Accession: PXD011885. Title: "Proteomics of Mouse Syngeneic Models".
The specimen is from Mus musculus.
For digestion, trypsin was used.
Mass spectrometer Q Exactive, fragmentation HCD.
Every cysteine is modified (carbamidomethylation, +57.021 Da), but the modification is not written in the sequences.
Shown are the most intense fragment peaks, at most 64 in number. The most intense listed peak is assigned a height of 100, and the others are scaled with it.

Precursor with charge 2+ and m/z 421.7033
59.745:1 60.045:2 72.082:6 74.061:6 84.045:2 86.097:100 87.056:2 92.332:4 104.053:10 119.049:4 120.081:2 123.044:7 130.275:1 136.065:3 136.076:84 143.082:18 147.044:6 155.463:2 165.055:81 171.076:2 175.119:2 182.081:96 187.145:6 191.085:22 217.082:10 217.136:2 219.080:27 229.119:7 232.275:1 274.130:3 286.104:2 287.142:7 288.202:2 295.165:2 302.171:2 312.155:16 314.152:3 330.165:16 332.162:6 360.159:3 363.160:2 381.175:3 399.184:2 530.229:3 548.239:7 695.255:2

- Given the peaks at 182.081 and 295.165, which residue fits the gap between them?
  The difference is 113.084, which corresponds to leucine or isoleucine (L/I), residue mass 113.084.

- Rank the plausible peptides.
  SMLDTLY
How sure: 95%

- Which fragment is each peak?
  a1 60.045 | imm. T 74.061 | imm. L/I 86.097 | imm. M 104.053 | imm. Y 136.076 | y1 182.081 | a2 191.085 | internal DT 217.082 | b2 219.080 | internal LD 229.119 | y2 295.165 | internal LDT-H2O 312.155 | b3-H2O 314.152 | internal LDT 330.165 | b3 332.162 | internal MLD 360.159 | b5-H2O 530.229 | b5 548.239

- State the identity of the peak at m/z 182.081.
  The annotation at m/z 182.081 is y1, which stands for the last residue (Y), charge 1+.

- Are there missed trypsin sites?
  Zero.

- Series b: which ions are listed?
  b2, b3 and b5.

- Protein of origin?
  Ott protein (Ott, Q62012), residues 443 to 449; it is shared, with other genes numbering 13.